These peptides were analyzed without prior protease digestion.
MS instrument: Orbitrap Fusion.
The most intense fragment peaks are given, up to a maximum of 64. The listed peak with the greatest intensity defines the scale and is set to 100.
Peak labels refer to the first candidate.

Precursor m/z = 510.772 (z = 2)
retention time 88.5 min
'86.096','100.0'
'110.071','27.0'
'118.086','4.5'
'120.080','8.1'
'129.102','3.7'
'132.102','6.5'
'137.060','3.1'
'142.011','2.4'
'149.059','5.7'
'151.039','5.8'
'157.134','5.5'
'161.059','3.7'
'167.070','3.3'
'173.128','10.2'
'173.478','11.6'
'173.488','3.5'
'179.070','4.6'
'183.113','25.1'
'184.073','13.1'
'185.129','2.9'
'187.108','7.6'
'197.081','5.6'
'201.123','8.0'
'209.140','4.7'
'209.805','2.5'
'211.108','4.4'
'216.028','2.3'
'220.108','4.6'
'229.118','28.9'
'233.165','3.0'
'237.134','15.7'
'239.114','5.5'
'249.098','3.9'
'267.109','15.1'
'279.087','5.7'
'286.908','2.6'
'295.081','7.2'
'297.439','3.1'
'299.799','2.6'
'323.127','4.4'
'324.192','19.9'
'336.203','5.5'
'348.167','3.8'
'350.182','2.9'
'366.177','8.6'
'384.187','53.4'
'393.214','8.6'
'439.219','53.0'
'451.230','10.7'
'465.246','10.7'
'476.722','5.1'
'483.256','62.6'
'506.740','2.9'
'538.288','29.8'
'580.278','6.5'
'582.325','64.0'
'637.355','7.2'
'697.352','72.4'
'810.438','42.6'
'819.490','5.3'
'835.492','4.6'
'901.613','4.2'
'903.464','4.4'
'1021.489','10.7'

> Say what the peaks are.
86.10 = L/I immonium | 110.07 = H immonium | 118.09 = y1 | 183.11 = a2 | 209.14 = internal VH-CO | 211.11 = b2 | 229.12 = y2-H2O | 237.13 = internal VH | 239.11 = internal HE-CO | 249.10 = internal HE-H2O | 267.11 = internal HE | 324.19 = b3 | 336.20 = internal VVH | 366.18 = y3-H2O | 384.19 = y3 | 439.22 = b4 | 451.23 = internal DVVH | 465.25 = y4-H2O | 483.26 = y4 | 538.29 = b5 | 582.33 = y5 | 637.36 = b6 | 697.35 = y6 | 810.44 = y7 | 903.46 = b8

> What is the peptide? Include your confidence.
  (pyro)-QVLDVVHEV [0.99]

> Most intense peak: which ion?
m/z 86.096 is L/I immonium: the immonium ion of leucine or isoleucine.

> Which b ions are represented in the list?
b2, b3, b4, b5, b6 and b8.